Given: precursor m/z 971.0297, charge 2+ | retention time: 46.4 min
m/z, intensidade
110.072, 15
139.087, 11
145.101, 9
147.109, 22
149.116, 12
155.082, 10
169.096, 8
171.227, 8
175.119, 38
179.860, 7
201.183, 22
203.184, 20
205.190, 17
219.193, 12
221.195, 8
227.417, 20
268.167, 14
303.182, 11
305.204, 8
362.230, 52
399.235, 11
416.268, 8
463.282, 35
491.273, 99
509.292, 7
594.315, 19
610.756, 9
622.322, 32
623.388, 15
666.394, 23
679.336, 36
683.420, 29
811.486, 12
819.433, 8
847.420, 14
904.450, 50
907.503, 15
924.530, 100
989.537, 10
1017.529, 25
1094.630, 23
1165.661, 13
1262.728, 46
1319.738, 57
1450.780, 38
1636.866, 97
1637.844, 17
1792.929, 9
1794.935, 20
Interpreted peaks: internal GP = 155.082; internal PA = 169.096; y1 = 175.119; internal PGL = 268.167; y3 = 303.182; b1 = 362.230; y4-NH3 = 399.235; y4 = 416.268; a2 = 463.282; b2 = 491.273; a3 = 594.315; b3 = 622.322; y7-NH3 = 666.394; b4 = 679.336; y7 = 683.420; y9 = 811.486; a6 = 819.433; b6 = 847.420; b7 = 904.450; y10-NH3 = 907.503; y10 = 924.530; a8 = 989.537; b8 = 1017.529; y12 = 1094.630; y13 = 1165.661; y14 = 1262.728; y15 = 1319.738; y16 = 1450.780
ID: (+304.21)-GEMGPAGIP(+15.99)GAPGLLGAR
Confidence in the match: 0.90
Modifications: an iTRAQ 8-plex tag on the N-terminus and oxidation on P9
Elemental formula: C77[13C]7H141N24[15N]O25S
Calculated monoisotopic mass: 1940.0456 Da
Bond coverage: 13 of 17
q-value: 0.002
Precursor neutral mass: 1940.045 Da

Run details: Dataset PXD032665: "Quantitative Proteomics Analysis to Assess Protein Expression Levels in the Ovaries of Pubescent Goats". Sample organism: Capra hircus. Conditions of this sample: strain: Anhui white goat; material: ovary; itraq mix: prepubertal and pubertal ovaries. Digest: trypsin. Spectrometer: Q Exactive HF.